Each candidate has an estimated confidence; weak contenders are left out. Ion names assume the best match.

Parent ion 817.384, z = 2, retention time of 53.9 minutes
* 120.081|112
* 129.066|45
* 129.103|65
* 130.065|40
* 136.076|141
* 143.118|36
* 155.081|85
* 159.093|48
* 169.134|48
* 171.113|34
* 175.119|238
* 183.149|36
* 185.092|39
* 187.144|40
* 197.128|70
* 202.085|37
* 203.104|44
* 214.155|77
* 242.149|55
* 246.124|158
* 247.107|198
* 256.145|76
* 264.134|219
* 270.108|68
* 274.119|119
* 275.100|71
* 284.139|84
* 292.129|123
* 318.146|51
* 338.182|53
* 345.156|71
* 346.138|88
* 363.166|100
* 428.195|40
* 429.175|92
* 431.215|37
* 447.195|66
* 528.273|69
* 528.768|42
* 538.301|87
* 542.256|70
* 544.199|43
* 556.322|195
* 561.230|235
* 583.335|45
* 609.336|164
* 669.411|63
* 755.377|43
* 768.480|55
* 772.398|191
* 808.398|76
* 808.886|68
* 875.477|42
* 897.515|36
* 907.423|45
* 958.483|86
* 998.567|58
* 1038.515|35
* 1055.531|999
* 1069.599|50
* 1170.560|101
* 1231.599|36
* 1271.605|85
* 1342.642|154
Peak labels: y1 +R (175.119), y2 +Y (338.182), y4 +SL (538.301), y5 +A (609.336), y6 +Y (772.398), y7 +W (958.483), y8 +P (1055.531), y8^2+ (528.273), y9 +D (1170.560), y10 +T (1271.605), y11 +A (1342.642), b2 +QY (292.129), b3 +A (363.166), y6-NH3 (755.377), y8-NH3 (1038.515), b2-H2O (274.119), b2-NH3 (275.100), b3-H2O (345.156), b3-NH3 (346.138), b5-H2O (561.230), a2 (264.134), int(PW-CO) (256.145), int(PW) (284.139), imm Y (136.076), imm W (159.093)
Shortlist:
1) QYATDPWYASLYR - high
Matched intensity: 60%
Source protein: LarA-like N-terminal domain-containing protein (FRAAL3757, Q0RJB2)
Protein positions: 443-455
Taxon: Frankia alni
Precursor neutral mass: 1632.753 Da

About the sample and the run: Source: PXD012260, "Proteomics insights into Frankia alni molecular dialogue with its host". Source organism: Frankia alni ACN14a. Sample conditions: strain: ACN14a. Digestion of the proteins employed trypsin. Which instrument? Q Exactive.